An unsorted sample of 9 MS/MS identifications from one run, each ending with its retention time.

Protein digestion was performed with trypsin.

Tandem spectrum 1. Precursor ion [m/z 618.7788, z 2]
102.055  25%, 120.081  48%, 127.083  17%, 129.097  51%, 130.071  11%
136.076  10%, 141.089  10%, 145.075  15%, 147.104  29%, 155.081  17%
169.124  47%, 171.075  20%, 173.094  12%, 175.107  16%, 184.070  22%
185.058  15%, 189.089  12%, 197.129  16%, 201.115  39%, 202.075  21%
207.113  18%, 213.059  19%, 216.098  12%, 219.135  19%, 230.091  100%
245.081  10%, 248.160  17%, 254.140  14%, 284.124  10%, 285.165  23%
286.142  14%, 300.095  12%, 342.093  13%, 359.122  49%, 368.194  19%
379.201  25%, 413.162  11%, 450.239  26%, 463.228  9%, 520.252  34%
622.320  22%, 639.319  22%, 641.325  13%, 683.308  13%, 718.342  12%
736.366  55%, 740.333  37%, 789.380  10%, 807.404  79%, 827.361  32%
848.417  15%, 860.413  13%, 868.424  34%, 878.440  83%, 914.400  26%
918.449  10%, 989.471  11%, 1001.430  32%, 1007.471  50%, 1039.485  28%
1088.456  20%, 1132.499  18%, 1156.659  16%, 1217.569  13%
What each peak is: 102.055 -> imm(E), 248.160 -> y2, 342.093 -> b3-NH3, 359.122 -> b3, 379.201 -> y3, 450.239 -> y4, 622.320 -> y6, 736.366 -> y7, 807.404 -> y8, 878.440 -> y9, 989.471 -> y10-H2O
Matches: {"NDEAANTAAMTK": 0.99}
Probably mixed in: FSSSSGYGGGSSR [z=2] - 463.228 -> y5, 683.308 -> y7, 740.333 -> y8, 827.361 -> y9, 914.400 -> y10, 1001.430 -> y11, 1088.456 -> y12
Eluted at 5.7 min

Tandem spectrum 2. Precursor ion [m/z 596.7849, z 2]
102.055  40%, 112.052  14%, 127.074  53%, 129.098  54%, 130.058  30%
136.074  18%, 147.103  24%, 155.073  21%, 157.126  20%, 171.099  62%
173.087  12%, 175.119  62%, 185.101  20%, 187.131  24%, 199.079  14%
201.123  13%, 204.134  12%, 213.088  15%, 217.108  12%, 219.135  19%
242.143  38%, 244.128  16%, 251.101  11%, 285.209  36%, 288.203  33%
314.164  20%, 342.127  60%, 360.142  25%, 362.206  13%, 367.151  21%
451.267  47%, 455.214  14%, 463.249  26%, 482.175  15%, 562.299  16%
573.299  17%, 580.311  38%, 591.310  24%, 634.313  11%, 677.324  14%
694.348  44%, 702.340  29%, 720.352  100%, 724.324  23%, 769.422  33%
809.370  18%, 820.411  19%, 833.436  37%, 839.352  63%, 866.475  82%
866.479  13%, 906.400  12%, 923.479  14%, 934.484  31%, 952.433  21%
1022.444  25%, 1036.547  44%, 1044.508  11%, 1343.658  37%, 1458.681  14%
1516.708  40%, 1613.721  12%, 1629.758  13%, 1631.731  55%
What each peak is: 102.055 -> a1, 342.127 -> b3-H2O, 360.142 -> b3, 362.206 -> y3, 455.214 -> b4-H2O, 463.249 -> y4, 573.299 -> y5-H2O, 591.310 -> y5, 702.340 -> y6-H2O, 720.352 -> y6, 833.436 -> y7, 934.484 -> y8
Matches: {"(+42.01)-SETIEQTNTK": 0.90}
Eluted at 7.5 min

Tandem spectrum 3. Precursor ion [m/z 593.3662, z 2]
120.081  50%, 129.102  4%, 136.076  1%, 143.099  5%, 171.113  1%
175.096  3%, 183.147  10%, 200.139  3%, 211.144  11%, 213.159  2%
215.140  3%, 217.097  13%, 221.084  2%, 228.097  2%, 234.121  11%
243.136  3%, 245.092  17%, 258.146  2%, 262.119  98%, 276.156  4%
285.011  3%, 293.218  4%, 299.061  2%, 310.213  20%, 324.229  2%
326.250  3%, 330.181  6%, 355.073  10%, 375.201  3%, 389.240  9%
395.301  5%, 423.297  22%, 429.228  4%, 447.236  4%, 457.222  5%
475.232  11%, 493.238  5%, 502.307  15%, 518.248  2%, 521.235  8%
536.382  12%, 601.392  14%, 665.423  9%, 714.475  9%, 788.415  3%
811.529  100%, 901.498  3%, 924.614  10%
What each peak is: 120.081 -> imm(F), 129.102 -> y1-H2O, 183.147 -> internal IP-CO, 211.144 -> internal IP, 213.159 -> internal IV, 215.140 -> internal LE-CO, 234.121 -> a2, 243.136 -> internal LE, 245.092 -> b2-NH3, 258.146 -> y2-H2O, 262.119 -> b2, 276.156 -> y2, 310.213 -> internal PIV, 324.229 -> internal IPI, 375.201 -> b3, 389.240 -> y3, 423.297 -> internal IPIV, 536.382 -> internal PIVLL, 601.392 -> y5, 665.423 -> internal PIVLLE, 714.475 -> y6, 811.529 -> y7, 924.614 -> y8
Matches: {"FNIPIVLLEK": 0.99}
Eluted at 65.2 min

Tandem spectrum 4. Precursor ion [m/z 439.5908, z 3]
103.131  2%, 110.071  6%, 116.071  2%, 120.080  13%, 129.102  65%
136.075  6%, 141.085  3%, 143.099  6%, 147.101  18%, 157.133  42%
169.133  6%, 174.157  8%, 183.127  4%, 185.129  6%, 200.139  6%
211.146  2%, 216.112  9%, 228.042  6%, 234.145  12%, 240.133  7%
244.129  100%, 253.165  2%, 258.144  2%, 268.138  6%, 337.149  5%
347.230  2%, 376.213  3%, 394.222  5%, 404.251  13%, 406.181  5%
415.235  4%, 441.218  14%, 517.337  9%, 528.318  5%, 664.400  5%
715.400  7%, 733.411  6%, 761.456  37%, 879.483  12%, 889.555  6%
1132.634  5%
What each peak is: 120.080 -> imm(F), 129.102 -> y1-H2O, 157.133 -> a2, 185.129 -> b2, 234.145 -> y2, 240.133 -> internal GLS-H2O, 258.144 -> internal GLS, 347.230 -> y3, 404.251 -> y4, 415.235 -> internal PFIG, 517.337 -> y5, 528.318 -> internal PFIGL, 664.400 -> y6, 761.456 -> y7, 889.555 -> y8, 1132.634 -> y10
Matches: {"ALNEKPFIGLSK": 0.99}
Eluted at 25.1 min

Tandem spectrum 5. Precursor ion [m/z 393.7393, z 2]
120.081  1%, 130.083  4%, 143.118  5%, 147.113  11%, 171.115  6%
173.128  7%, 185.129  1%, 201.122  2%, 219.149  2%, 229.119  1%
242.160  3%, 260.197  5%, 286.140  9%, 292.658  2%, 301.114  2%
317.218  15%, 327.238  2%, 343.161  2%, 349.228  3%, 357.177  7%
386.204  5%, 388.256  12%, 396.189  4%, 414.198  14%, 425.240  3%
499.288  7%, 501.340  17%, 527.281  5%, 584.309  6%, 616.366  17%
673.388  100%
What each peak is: 143.118 -> a2, 147.113 -> y1, 171.115 -> b2, 185.129 -> internal LA, 201.122 -> internal DL-CO, 229.119 -> internal DL, 260.197 -> y2, 286.140 -> b3, 317.218 -> y3, 357.177 -> internal GDLA, 388.256 -> y4, 499.288 -> a6, 501.340 -> y5, 527.281 -> b6, 616.366 -> y6, 673.388 -> y7
Matches: {"IGDLAGIK": 0.99}
Eluted at 18.8 min

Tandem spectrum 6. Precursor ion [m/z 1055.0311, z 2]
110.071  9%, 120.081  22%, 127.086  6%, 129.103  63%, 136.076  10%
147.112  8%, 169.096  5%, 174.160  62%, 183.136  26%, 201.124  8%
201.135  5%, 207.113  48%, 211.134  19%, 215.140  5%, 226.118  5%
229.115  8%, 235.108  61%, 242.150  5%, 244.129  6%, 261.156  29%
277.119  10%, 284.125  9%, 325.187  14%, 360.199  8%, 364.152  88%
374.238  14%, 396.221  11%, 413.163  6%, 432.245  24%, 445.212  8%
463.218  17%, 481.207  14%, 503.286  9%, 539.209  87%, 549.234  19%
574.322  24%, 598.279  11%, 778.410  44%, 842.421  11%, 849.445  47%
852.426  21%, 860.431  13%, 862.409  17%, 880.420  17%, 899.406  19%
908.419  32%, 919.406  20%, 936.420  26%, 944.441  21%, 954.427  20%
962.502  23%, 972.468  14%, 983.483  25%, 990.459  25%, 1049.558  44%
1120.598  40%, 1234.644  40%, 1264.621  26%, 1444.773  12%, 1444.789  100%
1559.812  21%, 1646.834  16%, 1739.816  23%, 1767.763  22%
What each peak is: 120.081 -> imm(F), 129.103 -> y1-H2O, 147.112 -> y1, 207.113 -> a2, 235.108 -> b2, 242.150 -> internal LAG, 244.129 -> y2-NH3, 261.156 -> y2, 325.187 -> internal PLN, 364.152 -> b3, 374.238 -> y3, 396.221 -> internal PLNA, 445.212 -> b4-H2O, 463.218 -> b4, 503.286 -> y4, 574.322 -> y5, 778.410 -> y7, 849.445 -> y8, 1049.558 -> y10, 1120.598 -> y11, 1234.644 -> y12, 1444.773 -> y14, 1559.812 -> y15, 1646.834 -> y16
Matches: {"SFEVSDPLNASLAGFAEINK": 0.99}
Eluted at 67.7 min

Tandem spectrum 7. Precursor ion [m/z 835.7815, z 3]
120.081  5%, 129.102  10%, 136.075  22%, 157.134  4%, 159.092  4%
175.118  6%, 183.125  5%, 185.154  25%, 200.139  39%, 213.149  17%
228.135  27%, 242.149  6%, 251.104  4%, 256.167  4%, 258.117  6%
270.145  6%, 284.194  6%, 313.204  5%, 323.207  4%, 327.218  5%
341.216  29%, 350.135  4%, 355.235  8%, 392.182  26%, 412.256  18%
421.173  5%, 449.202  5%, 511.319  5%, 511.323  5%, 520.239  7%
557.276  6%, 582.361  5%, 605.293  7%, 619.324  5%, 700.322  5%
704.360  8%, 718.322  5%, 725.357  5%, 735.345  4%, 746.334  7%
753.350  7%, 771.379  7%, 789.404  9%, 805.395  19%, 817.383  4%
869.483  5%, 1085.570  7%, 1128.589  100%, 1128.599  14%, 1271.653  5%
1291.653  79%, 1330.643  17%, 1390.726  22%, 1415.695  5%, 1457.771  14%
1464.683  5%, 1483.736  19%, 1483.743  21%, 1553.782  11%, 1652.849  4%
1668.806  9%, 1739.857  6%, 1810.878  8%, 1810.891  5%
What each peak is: 136.075 -> imm(Y), 175.118 -> y1, 200.139 -> a2, 228.135 -> b2, 242.149 -> internal AVA, 256.167 -> internal AIA, 284.194 -> internal LAV, 323.207 -> b3-H2O, 341.216 -> b3, 350.135 -> internal ADY, 355.235 -> internal LAVA, 412.256 -> b4, 421.173 -> internal AADY, 449.202 -> internal ADYV, 511.323 -> b5, 582.361 -> b6, 789.404 -> y6, 1128.589 -> y9, 1291.653 -> y10, 1390.726 -> y11, 1457.771 -> b14-NH3, 1553.782 -> y12, 1668.806 -> y13, 1739.857 -> y14, 1810.891 -> y15
Matches: {"NLLAVAIAADYVYPEIEELKDR": 0.99}
Eluted at 84.0 min

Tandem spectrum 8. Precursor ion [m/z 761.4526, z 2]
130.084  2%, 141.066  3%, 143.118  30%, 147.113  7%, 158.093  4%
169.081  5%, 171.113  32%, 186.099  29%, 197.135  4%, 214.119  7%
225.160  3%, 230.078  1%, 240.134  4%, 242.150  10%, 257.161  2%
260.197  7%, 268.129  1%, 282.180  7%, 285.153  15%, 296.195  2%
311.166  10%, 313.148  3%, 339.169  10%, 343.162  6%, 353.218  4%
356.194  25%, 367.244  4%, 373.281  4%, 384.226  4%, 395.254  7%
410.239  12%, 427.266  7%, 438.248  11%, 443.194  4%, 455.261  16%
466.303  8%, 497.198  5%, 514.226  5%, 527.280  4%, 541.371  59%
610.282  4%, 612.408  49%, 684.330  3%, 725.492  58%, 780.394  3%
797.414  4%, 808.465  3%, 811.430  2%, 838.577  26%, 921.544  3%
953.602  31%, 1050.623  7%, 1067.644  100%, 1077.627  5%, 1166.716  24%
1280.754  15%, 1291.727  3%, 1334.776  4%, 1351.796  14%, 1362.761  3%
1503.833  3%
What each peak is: 130.084 -> y1-NH3, 143.118 -> a2, 147.113 -> y1, 171.113 -> b2, 214.119 -> internal NV, 230.078 -> internal ND, 240.134 -> internal APA, 242.150 -> b3, 260.197 -> y2, 282.180 -> internal IAP, 285.153 -> internal VAN, 339.169 -> b4-NH3, 343.162 -> internal NDI, 353.218 -> internal IAPA, 356.194 -> b4, 373.281 -> y3, 384.226 -> internal VANV, 427.266 -> a5, 455.261 -> b5, 541.371 -> y5, 612.408 -> y6, 684.330 -> b7, 725.492 -> y7, 780.394 -> b8-NH3, 797.414 -> b8, 838.577 -> y8, 953.602 -> y9, 1050.623 -> y10-NH3, 1067.644 -> y10, 1166.716 -> y11, 1280.754 -> y12, 1334.776 -> y13-NH3, 1351.796 -> y13
Matches: {"AVANVNDIIAPALIK": 0.99}
Eluted at 52.8 min

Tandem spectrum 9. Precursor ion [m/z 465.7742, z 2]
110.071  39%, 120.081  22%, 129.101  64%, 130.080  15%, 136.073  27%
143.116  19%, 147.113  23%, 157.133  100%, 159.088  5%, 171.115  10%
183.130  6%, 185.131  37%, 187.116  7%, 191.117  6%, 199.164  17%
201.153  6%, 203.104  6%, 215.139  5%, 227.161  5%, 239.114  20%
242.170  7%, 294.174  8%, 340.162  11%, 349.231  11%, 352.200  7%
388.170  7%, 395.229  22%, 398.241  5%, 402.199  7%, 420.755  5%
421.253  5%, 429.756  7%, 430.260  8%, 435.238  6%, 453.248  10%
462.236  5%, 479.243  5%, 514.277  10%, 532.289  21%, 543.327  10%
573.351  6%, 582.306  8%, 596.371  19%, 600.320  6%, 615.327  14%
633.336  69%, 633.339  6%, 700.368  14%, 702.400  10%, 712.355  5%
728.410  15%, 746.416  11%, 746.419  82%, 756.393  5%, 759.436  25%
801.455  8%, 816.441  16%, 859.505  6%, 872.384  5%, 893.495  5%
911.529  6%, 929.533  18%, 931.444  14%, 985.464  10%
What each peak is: 110.071 -> imm(H), 120.081 -> imm(F), 129.101 -> y1-H2O, 147.113 -> y1, 157.133 -> a2, 185.131 -> b2, 215.139 -> internal IT, 239.114 -> internal TH, 340.162 -> internal THT, 352.200 -> internal ITH, 395.229 -> y3, 421.253 -> y7-H2O++, 430.260 -> y7++, 453.248 -> internal ITHT, 514.277 -> y4-H2O, 532.289 -> y4, 615.327 -> y5-H2O, 633.336 -> y5, 728.410 -> y6-H2O, 746.419 -> y6, 859.505 -> y7
Matches: {"ALITHTFK": 0.99}
Eluted at 8.8 min